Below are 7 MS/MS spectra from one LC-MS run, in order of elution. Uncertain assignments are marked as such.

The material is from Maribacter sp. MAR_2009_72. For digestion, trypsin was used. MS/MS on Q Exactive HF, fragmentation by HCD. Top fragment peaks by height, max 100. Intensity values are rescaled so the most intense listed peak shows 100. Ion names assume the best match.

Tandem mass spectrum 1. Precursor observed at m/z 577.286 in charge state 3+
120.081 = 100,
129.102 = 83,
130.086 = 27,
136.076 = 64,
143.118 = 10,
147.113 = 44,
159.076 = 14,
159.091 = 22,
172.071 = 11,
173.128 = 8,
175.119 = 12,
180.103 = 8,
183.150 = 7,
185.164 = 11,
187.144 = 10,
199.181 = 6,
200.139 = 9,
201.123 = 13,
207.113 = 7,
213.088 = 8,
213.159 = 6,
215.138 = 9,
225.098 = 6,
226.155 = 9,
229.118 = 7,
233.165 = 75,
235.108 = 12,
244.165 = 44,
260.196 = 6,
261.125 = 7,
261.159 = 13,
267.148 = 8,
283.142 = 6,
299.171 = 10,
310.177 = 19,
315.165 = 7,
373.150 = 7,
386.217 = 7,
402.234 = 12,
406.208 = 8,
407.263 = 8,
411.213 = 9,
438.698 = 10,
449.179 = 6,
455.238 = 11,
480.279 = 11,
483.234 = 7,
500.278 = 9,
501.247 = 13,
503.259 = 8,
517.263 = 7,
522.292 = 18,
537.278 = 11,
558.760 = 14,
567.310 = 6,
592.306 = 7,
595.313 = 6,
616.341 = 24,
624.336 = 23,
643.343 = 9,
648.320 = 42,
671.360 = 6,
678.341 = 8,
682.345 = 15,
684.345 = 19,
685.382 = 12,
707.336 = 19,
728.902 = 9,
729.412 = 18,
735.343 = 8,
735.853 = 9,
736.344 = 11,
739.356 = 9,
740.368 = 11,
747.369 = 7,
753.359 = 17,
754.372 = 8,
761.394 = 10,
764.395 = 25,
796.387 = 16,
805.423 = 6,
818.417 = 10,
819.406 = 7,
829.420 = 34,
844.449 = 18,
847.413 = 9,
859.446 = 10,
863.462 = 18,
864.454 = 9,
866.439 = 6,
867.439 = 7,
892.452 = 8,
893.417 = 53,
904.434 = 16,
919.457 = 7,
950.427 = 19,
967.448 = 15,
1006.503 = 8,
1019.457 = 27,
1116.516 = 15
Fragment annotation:
147.11 y1
310.18 y2
480.28 y4
567.31 y5
624.34 y6
739.36 y7
796.39 y8
967.45 y10
200.14 b2
386.22 b3
501.25 b4
648.32 b5
761.39 b6
818.42 b7
129.10 y1-H2O
130.09 y1-NH3
893.42 y9-NH3
950.43 y10-NH3
483.23 b4-H2O
315.17 internal GSGI
373.15 internal AWD
449.18 internal WDF
120.08 Imm-F
136.08 Imm-Y
159.09 Imm-W
Match: KAWDFIGNGDGSGIYK via the M+2 peak - very strong, 99%
Calculated mass: 1726.8315 Da | Cleavages seen: 13 of 15 | Neutral mass: 1728.836 Da (M+2 peak)

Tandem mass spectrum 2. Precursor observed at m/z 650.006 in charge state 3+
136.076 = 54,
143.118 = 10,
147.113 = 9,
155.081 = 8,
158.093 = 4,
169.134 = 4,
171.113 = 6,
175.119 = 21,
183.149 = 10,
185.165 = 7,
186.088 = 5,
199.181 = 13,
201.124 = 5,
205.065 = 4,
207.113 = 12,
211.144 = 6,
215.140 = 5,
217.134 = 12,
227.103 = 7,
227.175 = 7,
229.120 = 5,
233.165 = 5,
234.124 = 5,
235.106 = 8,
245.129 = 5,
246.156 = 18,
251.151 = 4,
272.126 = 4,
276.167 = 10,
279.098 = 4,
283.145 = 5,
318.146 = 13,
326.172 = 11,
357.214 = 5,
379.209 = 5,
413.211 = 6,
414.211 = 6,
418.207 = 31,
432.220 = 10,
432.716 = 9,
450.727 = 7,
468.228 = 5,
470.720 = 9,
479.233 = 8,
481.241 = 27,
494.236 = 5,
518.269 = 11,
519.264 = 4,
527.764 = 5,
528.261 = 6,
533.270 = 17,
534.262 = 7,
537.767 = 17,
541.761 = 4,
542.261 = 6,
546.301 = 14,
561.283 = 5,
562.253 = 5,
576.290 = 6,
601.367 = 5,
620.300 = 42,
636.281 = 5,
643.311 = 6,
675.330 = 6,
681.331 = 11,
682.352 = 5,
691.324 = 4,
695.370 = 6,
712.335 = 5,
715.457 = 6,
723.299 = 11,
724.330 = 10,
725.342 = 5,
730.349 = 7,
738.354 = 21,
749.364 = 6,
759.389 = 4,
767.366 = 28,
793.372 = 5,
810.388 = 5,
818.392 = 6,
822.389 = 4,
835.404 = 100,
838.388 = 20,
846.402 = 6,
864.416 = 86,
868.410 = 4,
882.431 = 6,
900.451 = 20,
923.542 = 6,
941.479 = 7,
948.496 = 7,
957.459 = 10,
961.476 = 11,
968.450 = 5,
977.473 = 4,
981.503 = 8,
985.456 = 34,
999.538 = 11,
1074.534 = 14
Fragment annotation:
175.12 y1
518.27 y5
681.33 y6
738.35 y7
835.40 y8
418.21 y8++
948.50 y9
205.07 b2
318.15 b3
643.31 b6
730.35 b7
900.45 b9
158.09 y1-NH3
818.39 y8-NH3
712.34 b7-H2O
882.43 b9-H2O
981.50 b10-H2O
326.17 internal PEV
357.21 internal VSLG
136.08 Imm-Y
Match: M[Oxidation]GLPEVSLGVIPGYGGTQR via the M+1 peak - very strong, 99%
Calculated mass: 1945.9931 Da | Cleavages seen: 11 of 18 | Neutral mass: 1946.996 Da (M+1 peak)

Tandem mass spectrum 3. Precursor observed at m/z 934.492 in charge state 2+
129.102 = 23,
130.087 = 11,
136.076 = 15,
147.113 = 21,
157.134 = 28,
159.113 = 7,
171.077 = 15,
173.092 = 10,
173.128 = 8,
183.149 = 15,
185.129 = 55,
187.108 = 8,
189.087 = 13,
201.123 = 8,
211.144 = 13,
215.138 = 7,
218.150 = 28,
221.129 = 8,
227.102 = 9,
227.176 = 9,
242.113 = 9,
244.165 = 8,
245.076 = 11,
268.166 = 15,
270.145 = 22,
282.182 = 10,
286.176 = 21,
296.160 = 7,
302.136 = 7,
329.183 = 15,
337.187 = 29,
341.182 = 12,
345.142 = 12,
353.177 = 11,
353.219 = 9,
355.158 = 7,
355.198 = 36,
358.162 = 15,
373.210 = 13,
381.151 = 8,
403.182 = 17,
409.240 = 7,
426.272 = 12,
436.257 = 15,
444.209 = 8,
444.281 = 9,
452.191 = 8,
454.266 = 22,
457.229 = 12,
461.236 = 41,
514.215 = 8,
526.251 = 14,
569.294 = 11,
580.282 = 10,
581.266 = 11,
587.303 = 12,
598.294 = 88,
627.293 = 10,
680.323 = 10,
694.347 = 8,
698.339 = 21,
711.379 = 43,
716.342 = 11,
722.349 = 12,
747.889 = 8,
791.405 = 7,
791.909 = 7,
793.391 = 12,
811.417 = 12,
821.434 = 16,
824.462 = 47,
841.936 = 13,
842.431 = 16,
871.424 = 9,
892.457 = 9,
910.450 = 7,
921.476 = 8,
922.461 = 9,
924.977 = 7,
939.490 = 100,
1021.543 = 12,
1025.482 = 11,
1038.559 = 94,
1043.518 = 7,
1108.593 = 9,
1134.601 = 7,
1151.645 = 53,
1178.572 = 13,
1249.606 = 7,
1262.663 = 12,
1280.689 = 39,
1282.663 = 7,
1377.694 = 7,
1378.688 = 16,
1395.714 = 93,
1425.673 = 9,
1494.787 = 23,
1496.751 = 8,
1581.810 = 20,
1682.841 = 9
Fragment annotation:
147.11 y1
218.15 y2
461.24 y4
598.29 y5
711.38 y6
824.46 y7
939.49 y8
1038.56 y9
1151.65 y10
1280.69 y11
1395.71 y12
1494.79 y13
747.89 y13++
1581.81 y14
791.41 y14++
841.94 y15++
185.13 b2
286.18 b3
373.21 b4
587.30 b6
716.34 b7
1043.52 b10
129.10 y1-H2O
130.09 y1-NH3
201.12 y2-NH3
329.18 y3-H2O
444.21 y4-NH3
580.28 y5-H2O
581.27 y5-NH3
694.35 y6-NH3
921.48 y8-H2O
922.46 y8-NH3
1262.66 y11-H2O
1377.69 y12-H2O
1378.69 y12-NH3
268.17 b3-H2O
355.20 b4-H2O
454.27 b5-H2O
569.29 b6-H2O
698.34 b7-H2O
811.42 b8-H2O
157.13 a2
159.11 internal SV-CO
171.08 internal TS-H2O
173.09 internal AT
187.11 internal SV
189.09 internal TS
227.18 internal LL
245.08 internal DE
302.14 internal SVD
358.16 internal DEL
381.15 internal HNE
403.18 internal TSVD
452.19 internal HNEA
457.23 internal VDEL
791.91 y14++ isotope
842.43 y15++ isotope
Match: LATSVDELVDLLHNEAK via the M+1 peak - very strong, 99%
Calculated mass: 1865.9735 Da | Cleavages seen: 14 of 16 | Neutral mass: 1866.969 Da (M+1 peak)

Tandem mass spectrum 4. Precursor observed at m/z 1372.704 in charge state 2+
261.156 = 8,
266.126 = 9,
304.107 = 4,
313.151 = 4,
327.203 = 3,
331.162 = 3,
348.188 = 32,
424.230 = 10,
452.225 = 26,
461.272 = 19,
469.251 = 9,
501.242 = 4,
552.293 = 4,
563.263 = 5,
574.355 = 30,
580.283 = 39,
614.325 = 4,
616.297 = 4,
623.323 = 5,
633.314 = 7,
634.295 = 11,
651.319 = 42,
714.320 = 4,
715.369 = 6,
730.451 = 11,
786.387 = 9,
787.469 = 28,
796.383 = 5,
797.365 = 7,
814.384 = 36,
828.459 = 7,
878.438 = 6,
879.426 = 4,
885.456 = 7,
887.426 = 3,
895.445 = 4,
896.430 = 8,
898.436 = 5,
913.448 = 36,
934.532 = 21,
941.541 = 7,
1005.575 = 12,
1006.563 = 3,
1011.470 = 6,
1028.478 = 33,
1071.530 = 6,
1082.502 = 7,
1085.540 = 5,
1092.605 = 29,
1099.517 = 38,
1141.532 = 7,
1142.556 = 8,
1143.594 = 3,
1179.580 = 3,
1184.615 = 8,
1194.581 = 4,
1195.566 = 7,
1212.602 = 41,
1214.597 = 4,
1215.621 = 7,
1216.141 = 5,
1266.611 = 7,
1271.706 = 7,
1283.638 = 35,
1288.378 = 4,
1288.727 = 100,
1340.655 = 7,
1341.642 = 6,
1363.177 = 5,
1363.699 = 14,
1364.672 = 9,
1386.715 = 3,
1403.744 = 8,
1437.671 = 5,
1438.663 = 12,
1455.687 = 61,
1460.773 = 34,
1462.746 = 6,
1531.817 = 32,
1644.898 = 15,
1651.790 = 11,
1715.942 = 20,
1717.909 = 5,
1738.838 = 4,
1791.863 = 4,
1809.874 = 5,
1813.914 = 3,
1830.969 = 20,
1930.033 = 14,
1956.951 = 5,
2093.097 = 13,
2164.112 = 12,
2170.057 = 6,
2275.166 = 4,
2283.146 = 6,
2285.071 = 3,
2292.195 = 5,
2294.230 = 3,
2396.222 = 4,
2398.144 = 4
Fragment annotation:
261.16 y2
348.19 y3
461.27 y4
574.36 y5
730.45 y7
787.47 y8
934.53 y9
1005.58 y10
1092.61 y11
1288.73 y13
1403.74 y14
1460.77 y15
1531.82 y16
1644.90 y17
1715.94 y18
1830.97 y19
1930.03 y20
2093.10 y21
2164.11 y22
2292.20 y23
452.23 b4
580.28 b5
651.32 b6
814.38 b7
913.45 b8
1028.48 b9
1099.52 b10
1212.60 b11
1283.64 b12
1340.66 b13
1455.69 b14
1651.79 b16
1738.84 b17
1809.87 b18
1956.95 b19
2170.06 b22
1085.54 b22++
2283.15 b23
2396.22 b24
331.16 y3-NH3
1271.71 y13-NH3
1386.72 y14-NH3
1813.91 y19-NH3
2275.17 y23-NH3
563.26 b5-NH3
633.31 b6-H2O
634.30 b6-NH3
796.38 b7-H2O
797.37 b7-NH3
895.45 b8-H2O
896.43 b8-NH3
1082.50 b10-NH3
1194.58 b11-H2O
1195.57 b11-NH3
1266.61 b12-NH3
1437.67 b14-H2O
1438.66 b14-NH3
1791.86 b18-H2O
424.23 a4
552.29 a5
623.32 a6
786.39 a7
885.46 a8
1363.70 parent-NH3++
266.13 internal HQ
327.20 internal GGVL
Match: NSLHQAYVDALAGDPVSAFGGVLISNK via the M+1 peak - very strong, 99%
Calculated mass: 2742.3977 Da | Cleavages seen: 20 of 26 | Neutral mass: 2743.393 Da (M+1 peak)

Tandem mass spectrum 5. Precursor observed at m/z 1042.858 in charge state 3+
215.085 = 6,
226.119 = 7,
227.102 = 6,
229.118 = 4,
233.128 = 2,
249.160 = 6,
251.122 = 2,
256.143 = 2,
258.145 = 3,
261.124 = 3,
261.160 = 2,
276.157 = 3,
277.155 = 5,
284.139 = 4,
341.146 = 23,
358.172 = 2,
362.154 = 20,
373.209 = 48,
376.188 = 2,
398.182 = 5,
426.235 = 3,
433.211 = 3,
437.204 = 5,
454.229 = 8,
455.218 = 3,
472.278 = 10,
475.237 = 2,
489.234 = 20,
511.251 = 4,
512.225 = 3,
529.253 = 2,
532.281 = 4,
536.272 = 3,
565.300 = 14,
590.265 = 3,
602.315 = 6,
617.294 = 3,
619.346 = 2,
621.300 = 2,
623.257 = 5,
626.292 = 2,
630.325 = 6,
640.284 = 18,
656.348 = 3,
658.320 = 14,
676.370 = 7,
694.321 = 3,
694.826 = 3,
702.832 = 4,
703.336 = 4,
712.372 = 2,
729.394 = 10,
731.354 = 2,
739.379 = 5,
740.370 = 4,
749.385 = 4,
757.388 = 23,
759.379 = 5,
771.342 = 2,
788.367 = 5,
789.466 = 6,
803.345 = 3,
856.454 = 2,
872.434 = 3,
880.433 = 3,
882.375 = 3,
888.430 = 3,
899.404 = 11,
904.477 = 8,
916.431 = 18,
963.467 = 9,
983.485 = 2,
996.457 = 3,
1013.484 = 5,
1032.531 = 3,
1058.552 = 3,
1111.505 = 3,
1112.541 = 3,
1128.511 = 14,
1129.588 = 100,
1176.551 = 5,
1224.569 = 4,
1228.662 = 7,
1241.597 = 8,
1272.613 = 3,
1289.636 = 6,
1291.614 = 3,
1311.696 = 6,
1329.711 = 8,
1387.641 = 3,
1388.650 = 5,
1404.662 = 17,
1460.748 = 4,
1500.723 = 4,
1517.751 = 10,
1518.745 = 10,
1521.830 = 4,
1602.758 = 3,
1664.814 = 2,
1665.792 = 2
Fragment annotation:
276.16 y2
373.21 y3
472.28 y4
619.35 y5
676.37 y6
904.48 y8
1032.53 y9
1129.59 y10
565.30 y10++
1228.66 y11
1329.71 y12
1460.75 y13
277.16 b2
788.37 b6
916.43 b7
1013.48 b8
1176.55 b9
1289.64 b10
1404.66 b11
1517.75 b12
1664.81 b13
258.15 y2-H2O
602.32 y5-NH3
1311.70 y12-H2O
656.35 y12-H2O++
771.34 b6-NH3
899.40 b7-NH3
996.46 b8-NH3
1272.61 b10-NH3
1387.64 b11-NH3
1500.72 b12-NH3
249.16 a2
226.12 internal QP
227.10 internal PE
229.12 internal LD
233.13 internal YP-CO
256.14 internal PW-CO
261.12 internal YP
261.16 internal LF
284.14 internal PW
341.15 internal PQD
376.19 internal DLF
398.18 internal PWN
426.24 internal TVPQ
433.21 internal DLGF
454.23 internal PQDL
489.23 internal PYLD
511.25 internal PQDLG
512.23 internal PWNN
640.28 internal PWNNQ
658.32 internal PQDLGF
749.39 internal PYLDLF
1388.65 b11-NH3 isotope
1518.75 b12 isotope
Match: IYPWNNQPYLDLFMTVPQDLGFVPEK via the M+2 peak - very strong, 99%
Calculated mass: 3123.5416 Da | Cleavages seen: 19 of 25 | Neutral mass: 3125.552 Da (M+2 peak)

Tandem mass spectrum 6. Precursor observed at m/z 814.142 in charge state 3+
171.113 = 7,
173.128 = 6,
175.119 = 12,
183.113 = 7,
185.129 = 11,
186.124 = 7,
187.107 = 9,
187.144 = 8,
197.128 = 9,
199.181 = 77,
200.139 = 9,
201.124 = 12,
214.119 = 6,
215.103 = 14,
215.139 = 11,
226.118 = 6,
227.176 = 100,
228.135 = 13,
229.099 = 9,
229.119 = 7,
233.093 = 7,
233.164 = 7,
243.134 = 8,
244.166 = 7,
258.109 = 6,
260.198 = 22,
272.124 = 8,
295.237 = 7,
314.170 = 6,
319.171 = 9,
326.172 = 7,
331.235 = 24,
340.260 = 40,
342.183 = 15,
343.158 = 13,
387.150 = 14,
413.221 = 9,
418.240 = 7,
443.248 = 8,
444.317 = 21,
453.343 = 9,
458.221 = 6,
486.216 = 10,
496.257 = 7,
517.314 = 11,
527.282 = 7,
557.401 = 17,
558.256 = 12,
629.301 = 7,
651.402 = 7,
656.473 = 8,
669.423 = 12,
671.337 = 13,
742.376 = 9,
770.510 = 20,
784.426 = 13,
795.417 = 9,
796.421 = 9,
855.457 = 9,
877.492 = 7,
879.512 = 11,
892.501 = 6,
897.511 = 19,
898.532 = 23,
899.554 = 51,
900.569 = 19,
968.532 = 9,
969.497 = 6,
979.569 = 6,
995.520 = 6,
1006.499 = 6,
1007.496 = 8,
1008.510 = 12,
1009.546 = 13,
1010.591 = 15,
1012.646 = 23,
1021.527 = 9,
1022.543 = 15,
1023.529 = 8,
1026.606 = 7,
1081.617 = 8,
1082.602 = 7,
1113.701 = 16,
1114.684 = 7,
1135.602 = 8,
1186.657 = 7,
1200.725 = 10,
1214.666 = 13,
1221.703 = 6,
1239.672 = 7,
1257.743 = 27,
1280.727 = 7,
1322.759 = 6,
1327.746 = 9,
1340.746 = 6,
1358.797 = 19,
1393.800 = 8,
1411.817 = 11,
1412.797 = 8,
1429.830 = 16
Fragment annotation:
260.20 y2
331.24 y3
444.32 y4
557.40 y5
656.47 y6
770.51 y7
899.55 y8
1012.65 y9
1113.70 y10
1200.73 y11
1257.74 y12
1358.80 y13
1429.83 y14
227.18 b2
340.26 b3
453.34 b4
669.42 b6
897.51 b8
1010.59 b9
1081.62 b10
1411.82 y14-H2O
1412.80 y14-NH3
877.49 y17-NH3++
651.40 b6-H2O
879.51 b8-H2O
1221.70 b12-H2O
199.18 a2
185.13 internal LA
186.12 internal NV-CO
187.14 internal LT-CO
197.13 internal LT-H2O
214.12 internal NV
215.14 internal LT
229.10 internal PM
243.13 internal LE
342.18 internal PML
413.22 internal PMLA
443.25 internal ILTD
Match: ILILTDPMLATGSTLENVLLALK via the M+1 peak - very strong, 99%
Calculated mass: 2438.4070 Da | Cleavages seen: 18 of 22 | Neutral mass: 2439.404 Da (M+1 peak)

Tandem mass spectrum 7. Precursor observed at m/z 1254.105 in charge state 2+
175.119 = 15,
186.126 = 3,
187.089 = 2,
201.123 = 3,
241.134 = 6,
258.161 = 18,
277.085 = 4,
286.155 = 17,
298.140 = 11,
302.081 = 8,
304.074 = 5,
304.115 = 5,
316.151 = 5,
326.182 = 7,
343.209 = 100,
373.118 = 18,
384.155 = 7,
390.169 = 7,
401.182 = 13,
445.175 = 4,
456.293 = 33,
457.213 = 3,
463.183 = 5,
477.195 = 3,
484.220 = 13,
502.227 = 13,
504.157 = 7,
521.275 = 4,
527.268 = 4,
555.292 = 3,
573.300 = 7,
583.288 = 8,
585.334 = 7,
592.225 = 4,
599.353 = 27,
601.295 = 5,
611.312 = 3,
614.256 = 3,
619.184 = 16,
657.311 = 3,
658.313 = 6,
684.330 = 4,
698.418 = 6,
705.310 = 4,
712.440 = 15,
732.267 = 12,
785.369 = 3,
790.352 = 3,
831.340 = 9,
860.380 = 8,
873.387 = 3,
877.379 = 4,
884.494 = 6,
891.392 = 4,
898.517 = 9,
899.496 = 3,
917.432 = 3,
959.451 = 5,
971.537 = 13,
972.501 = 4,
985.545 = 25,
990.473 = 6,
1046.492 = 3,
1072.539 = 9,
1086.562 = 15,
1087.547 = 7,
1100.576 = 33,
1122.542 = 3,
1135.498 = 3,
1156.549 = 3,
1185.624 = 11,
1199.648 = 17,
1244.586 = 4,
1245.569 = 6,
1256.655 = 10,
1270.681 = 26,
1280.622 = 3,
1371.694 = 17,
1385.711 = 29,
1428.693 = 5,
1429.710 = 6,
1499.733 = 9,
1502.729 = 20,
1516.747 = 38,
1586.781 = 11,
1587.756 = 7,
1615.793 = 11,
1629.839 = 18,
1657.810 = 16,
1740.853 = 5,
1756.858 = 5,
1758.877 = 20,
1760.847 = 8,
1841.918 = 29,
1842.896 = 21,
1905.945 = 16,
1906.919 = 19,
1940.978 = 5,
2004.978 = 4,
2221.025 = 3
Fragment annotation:
175.12 y1
527.27 y4
658.31 y5
860.38 y7
959.45 y8
1072.54 y9
1185.62 y10
1428.69 y12
1499.73 y13
1586.78 y14
1657.81 y15
1756.86 y16
1122.54 y21++
785.37 y14-NH3++
1244.59 parent-NH3++
Match: GM[Oxidation]GGAMDLVASAENIIVAMMHTNR via the M+2 peak - moderate, 70%; or GMGGAM[Oxidation]DLVASAENIIVAMMHTNR via the M+2 peak - very weak, 15%
Neutral mass: 2506.195 Da (M+2 peak)